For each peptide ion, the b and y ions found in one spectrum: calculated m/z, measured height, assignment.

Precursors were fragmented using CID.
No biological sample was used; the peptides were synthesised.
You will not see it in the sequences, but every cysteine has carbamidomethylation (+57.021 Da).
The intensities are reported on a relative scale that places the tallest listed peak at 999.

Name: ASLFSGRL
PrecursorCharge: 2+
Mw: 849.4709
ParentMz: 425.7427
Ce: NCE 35
mass_to_charge: [779.441, 719.383, 692.409, 579.325, 506.261, 432.257, 419.229, 390.224, 360.195, 346.708, 345.224, 288.203, 272.160, 159.076, 132.102]
h: [20, 60, 270, 999, 110, 659, 50, 60, 60, 490, 300, 20, 120, 90, 10]
label: ["y7", "b7", "y6", "y5", "b5", "y4", "b4", "y7^2", "b7^2", "y6^2", "y3", "y2", "b3", "b2", "y1"]

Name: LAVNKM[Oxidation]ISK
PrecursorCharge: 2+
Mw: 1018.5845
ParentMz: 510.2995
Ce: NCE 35
mass_to_charge: [873.486, 835.471, 786.454, 736.402, 673.370, 622.359, 526.335, 494.264, 453.758, 437.247, 418.239, 398.240, 368.705, 347.229, 284.197, 234.145, 185.128]
h: [128, 256, 128, 384, 51, 128, 26, 154, 538, 26, 999, 26, 51, 51, 51, 102, 179]
label: ["b8", "y7", "b7", "y6", "b6", "y5", "b5", "y4", "y8^2", "b8^2", "y7^2", "b4", "y6^2", "y3", "b3", "y2", "b2"]

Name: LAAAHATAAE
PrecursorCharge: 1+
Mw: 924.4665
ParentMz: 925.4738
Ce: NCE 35
mass_to_charge: [812.390, 778.421, 741.353, 707.383, 670.315, 636.346, 599.278, 535.299, 464.262]
h: [20, 999, 50, 749, 70, 300, 120, 310, 160]
label: ["y9", "b9", "y8", "b8", "y7", "b7", "y6", "b6", "b5"]

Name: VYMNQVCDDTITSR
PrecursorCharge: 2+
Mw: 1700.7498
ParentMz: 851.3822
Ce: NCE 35
mass_to_charge: [1527.645, 1440.613, 1439.625, 1339.566, 1308.585, 1226.482, 1194.542, 1125.434, 1066.483, 1010.407, 967.415, 895.380, 807.384, 801.848, 735.349, 720.316, 692.357, 654.796, 636.281, 597.775, 577.330, 508.222, 476.283, 404.196, 394.180, 363.199, 263.139, 262.151]
h: [50, 80, 70, 130, 180, 40, 130, 60, 579, 50, 999, 40, 330, 170, 160, 579, 130, 80, 140, 30, 110, 60, 70, 20, 40, 240, 50, 30]
label: ["b13", "b12", "y12", "b11", "y11", "b10", "y10", "b9", "y9", "b8", "y8", "b7", "y7", "y13^2", "b6", "y12^2", "y6", "y11^2", "b5", "y10^2", "y5", "b4", "y4", "y7^2", "b3", "y3", "b2", "y2"]

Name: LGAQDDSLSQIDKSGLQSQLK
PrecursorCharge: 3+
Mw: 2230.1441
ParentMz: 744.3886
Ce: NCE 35
mass_to_charge: [1243.580, 1216.690, 1128.553, 1103.605, 1059.537, 1043.027, 1031.027, 1015.469, 995.508, 988.579, 986.485, 931.479, 922.455, 887.411, 878.939, 873.965, 860.484, 816.452, 814.910, 800.378, 773.452, 758.368, 729.857, 716.430, 687.294, 686.341, 608.848, 603.346, 600.262, 552.306, 494.793, 485.235, 475.287, 430.745, 388.255, 387.229, 370.208, 358.719, 260.197, 242.150, 238.147]
h: [60, 10, 20, 30, 410, 60, 160, 70, 200, 70, 200, 999, 70, 20, 30, 410, 110, 270, 60, 50, 140, 50, 200, 360, 210, 60, 90, 70, 70, 100, 110, 90, 80, 50, 50, 30, 60, 10, 10, 50, 20]
label: ["b12", "y11", "b11", "y10", "y20^2", "b20^2", "y19^2", "b10", "y18^2", "y9", "b19^2", "y17^2", "b18^2", "b9", "b17^2", "y16^2", "y8", "y15^2", "b16^2", "b8", "y7", "b15^2", "b14^2", "y6", "b7", "b13^2", "y11^2", "y5", "b6", "y10^2", "y9^2", "b5", "y4", "y8^2", "y3", "y7^2", "b4", "y6^2", "y2", "b3", "y4^2"]

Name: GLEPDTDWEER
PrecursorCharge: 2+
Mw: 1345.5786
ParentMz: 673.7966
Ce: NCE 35
mass_to_charge: [1176.480, 1172.474, 1047.438, 1043.432, 950.385, 914.389, 835.358, 734.310, 728.310, 645.286, 619.283, 613.283, 588.744, 524.223, 512.235, 475.696, 433.204, 397.208, 304.162, 300.155]
h: [40, 10, 999, 20, 20, 20, 50, 70, 20, 70, 80, 50, 290, 809, 50, 30, 80, 30, 60, 160]
label: ["y9", "b10", "y8", "b9", "y7", "b8", "y6", "y5", "b7", "y10^2", "y4", "b6", "y9^2", "y8^2", "b5", "y7^2", "y3", "b4", "y2", "b3"]

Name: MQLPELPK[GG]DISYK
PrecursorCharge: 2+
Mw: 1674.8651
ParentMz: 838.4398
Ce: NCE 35
mass_to_charge: [1529.767, 1416.773, 1366.703, 1303.689, 1279.672, 1206.636, 1166.587, 1077.594, 1051.560, 964.510, 867.457, 809.423, 772.920, 765.387, 712.370, 708.890, 652.348, 625.319, 603.822, 599.286, 539.301, 510.292, 482.759, 397.208, 373.190, 310.176, 260.106]
h: [10, 110, 10, 999, 40, 30, 50, 120, 20, 609, 10, 30, 20, 20, 220, 649, 689, 40, 10, 40, 20, 70, 20, 40, 240, 20, 130]
label: ["b12", "y11", "b11", "y10", "b10", "y9", "b9", "y8", "b8", "y7", "y6", "b7", "y12^2", "b12^2", "b6", "y11^2", "y10^2", "y5", "y9^2", "b5", "y8^2", "y4", "y7^2", "y3", "b3", "y2", "b2"]

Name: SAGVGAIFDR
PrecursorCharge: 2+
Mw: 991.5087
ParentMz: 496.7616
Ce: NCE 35
mass_to_charge: [834.447, 818.404, 777.425, 703.377, 678.357, 621.336, 556.309, 550.298, 453.246, 443.225, 437.214, 417.727, 389.216, 372.188, 315.166, 290.146, 216.098, 175.119, 159.076]
h: [190, 20, 50, 20, 999, 130, 100, 210, 40, 90, 270, 180, 20, 40, 290, 50, 140, 40, 50]
label: ["y8", "b9", "y7", "b8", "y6", "y5", "b7", "y4", "y9^2", "b6", "y3", "y8^2", "y7^2", "b5", "b4", "y2", "b3", "y1", "b2"]

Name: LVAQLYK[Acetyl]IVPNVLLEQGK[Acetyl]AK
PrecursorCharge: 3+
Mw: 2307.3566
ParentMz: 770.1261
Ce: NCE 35
mass_to_charge: [1606.993, 1493.909, 1380.825, 1337.779, 1281.757, 1238.710, 1141.658, 1098.144, 1081.633, 1070.661, 1048.609, 1046.114, 1027.615, 1013.091, 971.592, 961.062, 949.062, 932.551, 928.546, 892.519, 868.521, 858.508, 815.462, 810.988, 804.000, 747.458, 725.935, 702.378, 690.916, 688.403, 669.393, 641.382, 619.859, 584.360, 573.336, 571.332, 535.834, 525.340, 514.311, 486.300, 464.777, 445.277, 429.758, 412.255, 408.235, 388.255, 284.197]
h: [10, 20, 60, 10, 20, 340, 10, 20, 160, 759, 50, 160, 30, 20, 430, 150, 30, 20, 210, 80, 80, 180, 310, 90, 160, 290, 120, 390, 340, 110, 200, 50, 999, 30, 170, 10, 110, 40, 10, 70, 40, 250, 50, 20, 30, 50, 20]
label: ["b14", "b13", "b12", "y12", "b11", "y11", "y10", "y19^2", "b19^2", "b9", "y18^2", "b18^2", "y9", "y17^2", "b8", "b17^2", "y16^2", "b16^2", "y8", "y15^2", "b15^2", "b7", "y7", "y14^2", "b14^2", "b13^2", "y13^2", "y6", "b12^2", "b6", "y12^2", "b11^2", "y11^2", "b10^2", "y5", "y10^2", "b9^2", "b5", "y9^2", "b8^2", "y8^2", "y4", "b7^2", "b4", "y7^2", "y3", "b3"]

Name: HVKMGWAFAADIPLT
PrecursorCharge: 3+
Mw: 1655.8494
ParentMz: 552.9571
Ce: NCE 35
mass_to_charge: [769.403, 712.861, 664.334, 629.350, 607.792, 514.760, 479.242, 443.286, 405.708, 330.202, 183.118]
h: [440, 20, 999, 10, 50, 40, 20, 20, 20, 160, 20]
label: ["b14^2", "b13^2", "b12^2", "y6", "b11^2", "b9^2", "b8^2", "y4", "b7^2", "y3", "b3^2"]